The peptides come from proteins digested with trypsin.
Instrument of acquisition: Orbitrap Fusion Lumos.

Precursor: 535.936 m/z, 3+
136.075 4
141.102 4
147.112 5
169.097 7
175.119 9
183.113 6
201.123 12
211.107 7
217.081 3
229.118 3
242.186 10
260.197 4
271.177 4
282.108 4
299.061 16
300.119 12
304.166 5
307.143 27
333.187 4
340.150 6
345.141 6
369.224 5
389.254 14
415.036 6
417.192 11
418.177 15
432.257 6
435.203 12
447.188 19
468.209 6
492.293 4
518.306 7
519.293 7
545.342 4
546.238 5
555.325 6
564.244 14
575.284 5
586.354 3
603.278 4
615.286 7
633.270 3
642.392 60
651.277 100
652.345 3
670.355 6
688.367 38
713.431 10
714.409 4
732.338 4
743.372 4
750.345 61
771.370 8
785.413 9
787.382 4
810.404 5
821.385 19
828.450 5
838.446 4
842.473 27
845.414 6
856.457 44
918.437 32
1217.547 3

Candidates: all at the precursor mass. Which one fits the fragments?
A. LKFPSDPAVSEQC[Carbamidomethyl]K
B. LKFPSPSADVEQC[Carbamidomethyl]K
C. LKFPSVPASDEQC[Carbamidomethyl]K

A: LKFPSDPAVSEQC[Carbamidomethyl]K. Series b and y, matched ions: 14 for A, 8 for B and 7 for C.

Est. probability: 99%
Peak annotations: y5 (651.277), y6 (750.345), b8 (856.457), b6 (688.367), y8 (918.437), y2 (307.143), int FPSD (447.188), y7 (821.385), y3-NH3 (418.177), b3 (389.254), y4 (564.244), int PSD (300.119), y3 (435.203), y3-H2O (417.192), b2 (242.186), b7 (785.413), int PA (169.097), int PSDPA (468.209), b6-H2O (670.355), b5-H2O (555.325), int SEQ (345.141), y4-H2O (546.238), y1 (147.112), b8-H2O (838.446), int PA-CO (141.102), y6-H2O (732.338), int PSD-H2O (282.108), y5-H2O (633.270), y11 (1217.547), int SE (217.081)